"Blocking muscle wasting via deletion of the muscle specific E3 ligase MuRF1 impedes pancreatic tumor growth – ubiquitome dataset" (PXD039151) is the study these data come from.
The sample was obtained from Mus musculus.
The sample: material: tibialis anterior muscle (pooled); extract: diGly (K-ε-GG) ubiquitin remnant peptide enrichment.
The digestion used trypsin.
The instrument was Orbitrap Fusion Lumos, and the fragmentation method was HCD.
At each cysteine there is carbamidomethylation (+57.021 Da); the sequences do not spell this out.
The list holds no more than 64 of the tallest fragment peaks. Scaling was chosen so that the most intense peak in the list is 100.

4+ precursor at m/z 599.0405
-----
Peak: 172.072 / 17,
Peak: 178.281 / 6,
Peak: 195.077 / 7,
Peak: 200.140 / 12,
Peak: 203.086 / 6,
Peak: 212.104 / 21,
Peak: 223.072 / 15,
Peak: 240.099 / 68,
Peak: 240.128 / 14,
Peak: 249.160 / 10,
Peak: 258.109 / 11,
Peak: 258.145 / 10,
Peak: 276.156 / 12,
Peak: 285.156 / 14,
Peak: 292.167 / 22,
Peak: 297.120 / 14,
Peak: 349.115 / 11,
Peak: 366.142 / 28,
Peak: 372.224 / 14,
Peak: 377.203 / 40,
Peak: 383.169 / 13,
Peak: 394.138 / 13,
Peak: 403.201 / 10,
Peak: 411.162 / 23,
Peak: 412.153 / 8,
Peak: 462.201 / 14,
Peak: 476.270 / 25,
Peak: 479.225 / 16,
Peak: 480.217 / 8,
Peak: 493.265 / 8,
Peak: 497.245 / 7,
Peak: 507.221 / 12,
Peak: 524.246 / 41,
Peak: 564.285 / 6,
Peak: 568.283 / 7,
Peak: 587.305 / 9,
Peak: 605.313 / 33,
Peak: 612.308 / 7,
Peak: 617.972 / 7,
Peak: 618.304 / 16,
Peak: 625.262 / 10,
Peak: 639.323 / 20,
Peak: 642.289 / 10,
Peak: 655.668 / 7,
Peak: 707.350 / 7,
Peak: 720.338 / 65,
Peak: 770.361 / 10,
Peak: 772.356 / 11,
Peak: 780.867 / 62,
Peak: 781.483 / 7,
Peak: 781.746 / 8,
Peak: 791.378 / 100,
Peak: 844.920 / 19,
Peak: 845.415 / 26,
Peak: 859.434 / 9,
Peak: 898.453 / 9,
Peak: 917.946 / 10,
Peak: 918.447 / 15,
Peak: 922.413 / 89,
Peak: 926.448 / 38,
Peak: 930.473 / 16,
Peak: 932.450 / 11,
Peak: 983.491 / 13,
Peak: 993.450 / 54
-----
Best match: EQGNIYKPNNK[GG]AMADEVTEK (prob. 75%); EQGNIYK[GG]PNNKAMADEVTEK (prob. 20%)
The peaks do not settle the modification site.
Measured neutral mass: 2392.133 Da
Fragment annotation, taking the likeliest candidate: [(276.156, "y2"), (377.203, "y3"), (476.270, "y4"), (605.313, "y5"), (720.338, "y6"), (791.378, "y7"), (922.413, "y8"), (993.450, "y9"), (618.304, "y10++"), (780.867, "y13++"), (844.920, "y14++"), (926.448, "y15++"), (617.972, "y15+++"), (655.668, "y16+++"), (258.109, "b2"), (930.473, "b8"), (258.145, "y2-H2O"), (587.305, "y5-H2O"), (772.356, "y13-NH3++"), (917.946, "y15-NH3++"), (240.099, "b2-H2O"), (297.120, "b3-H2O"), (411.162, "b4-H2O"), (412.153, "b4-NH3"), (524.246, "b5-H2O"), (172.072, "internal-GN"), (203.086, "internal-AM"), (212.104, "internal-PN"), (285.156, "internal-GNI"), (292.167, "internal-YK"), (568.283, "internal-PNNK[GG]"), (639.323, "internal-PNNK[GG]A"), (770.361, "internal-PNNK[GG]AM"), (845.415, "y14++ isotope"), (918.447, "y15-NH3++ isotope")]